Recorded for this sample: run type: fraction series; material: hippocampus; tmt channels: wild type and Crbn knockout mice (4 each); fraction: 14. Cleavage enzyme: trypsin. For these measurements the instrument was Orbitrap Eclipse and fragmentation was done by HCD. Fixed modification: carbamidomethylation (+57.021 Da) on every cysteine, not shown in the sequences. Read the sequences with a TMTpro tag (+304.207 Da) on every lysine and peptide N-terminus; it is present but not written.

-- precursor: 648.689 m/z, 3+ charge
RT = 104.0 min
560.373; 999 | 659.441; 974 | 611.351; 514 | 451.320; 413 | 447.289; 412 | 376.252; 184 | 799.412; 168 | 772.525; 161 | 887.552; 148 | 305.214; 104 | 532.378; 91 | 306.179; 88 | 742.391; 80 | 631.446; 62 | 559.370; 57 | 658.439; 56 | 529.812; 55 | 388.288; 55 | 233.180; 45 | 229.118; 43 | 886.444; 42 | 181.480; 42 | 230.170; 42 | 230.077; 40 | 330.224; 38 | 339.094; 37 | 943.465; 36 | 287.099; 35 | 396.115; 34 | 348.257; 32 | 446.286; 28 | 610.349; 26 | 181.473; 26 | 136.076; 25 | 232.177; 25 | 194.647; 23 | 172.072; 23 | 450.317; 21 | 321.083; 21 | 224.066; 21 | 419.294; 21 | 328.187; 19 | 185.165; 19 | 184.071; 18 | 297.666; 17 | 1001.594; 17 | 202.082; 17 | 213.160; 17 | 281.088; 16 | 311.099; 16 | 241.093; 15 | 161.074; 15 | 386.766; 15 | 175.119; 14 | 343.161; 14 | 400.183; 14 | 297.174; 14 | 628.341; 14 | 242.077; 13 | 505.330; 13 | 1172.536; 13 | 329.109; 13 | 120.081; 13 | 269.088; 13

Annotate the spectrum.
451.32: y1 +K, 611.35: y2 +C, 306.18: y2^2, 742.39: y3 +M, 799.41: y4 +G, 886.44: y5 +S, 943.47: y6 +G, 1172.54: y8 +DN, 376.25: b1 +A, 447.29: b2 +A, 560.37: b3 +L, 659.44: b4 +V, 772.53: b5 +I, 887.55: b6 +D, 1001.59: b7 +N, 297.67: y2-17^2, 348.26: a1, 419.29: a2, 532.38: a3, 631.45: a4, 172.07: internal-NG, 184.07: internal-GSG-18, 185.17: internal-LV-28, 202.08: internal-GSG, 213.16: internal-LV, 229.12: internal-ID, 230.08: internal-DN, 287.10: internal-DNG, 328.19: internal-VID, 343.16: internal-IDN, 400.18: internal-IDNG, 305.21: intact tag

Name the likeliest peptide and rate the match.
AALVIDNGSGMCK (prob. 99%)

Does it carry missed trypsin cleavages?
Missed cleavages: none.

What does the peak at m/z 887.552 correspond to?
The ion observed at m/z 887.552 is b6. It represents the first 6 residues (AALVID), charge 1+.

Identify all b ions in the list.
b1, b2, b3, b4, b5, b6 and b7.